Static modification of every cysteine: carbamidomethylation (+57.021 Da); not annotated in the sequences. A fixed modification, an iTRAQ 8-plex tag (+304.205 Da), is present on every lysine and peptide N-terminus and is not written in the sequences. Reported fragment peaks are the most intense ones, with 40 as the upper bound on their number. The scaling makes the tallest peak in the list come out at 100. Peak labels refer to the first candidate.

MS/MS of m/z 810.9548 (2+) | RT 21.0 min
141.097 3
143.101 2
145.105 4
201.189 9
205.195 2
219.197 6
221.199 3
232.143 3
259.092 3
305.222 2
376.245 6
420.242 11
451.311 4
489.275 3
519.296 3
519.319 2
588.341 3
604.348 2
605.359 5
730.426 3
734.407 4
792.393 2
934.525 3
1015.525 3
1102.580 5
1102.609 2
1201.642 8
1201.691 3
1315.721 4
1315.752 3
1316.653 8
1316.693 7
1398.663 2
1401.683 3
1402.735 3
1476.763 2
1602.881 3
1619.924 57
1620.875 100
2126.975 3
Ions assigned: 1620.875: precursor, 420.242: b1, 1201.642: y13, 1102.580: y12, 519.296: b2, 1015.525: b8-H2O, 489.275: y5, 730.426: y8, 588.341: y6, 792.393: b5
Best candidate: DVSGEVAAVGASVR (0.90)
PTMs: only the fixed ones
Elemental formula: C61[13C]7H117N20[15N]O24
Monoisotopic mass: 1619.8786 Da
Error: +10.2 ppm
Explained intensity: 46%
Backbone bonds with an ion: 6 of 13
Neutral mass: 1619.895 Da
Residues whose order the peaks leave open: S3-E5, G10-R14

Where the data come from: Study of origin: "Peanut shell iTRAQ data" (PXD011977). The sample derives from Arachis hypogaea. Sample conditions: run type: fraction series; material: shell; extract: high-pH reversed-phase peptide fraction; itraq channels: mixed treatment conditions. Cleaved with trypsin. For these measurements the instrument was TripleTOF 5600.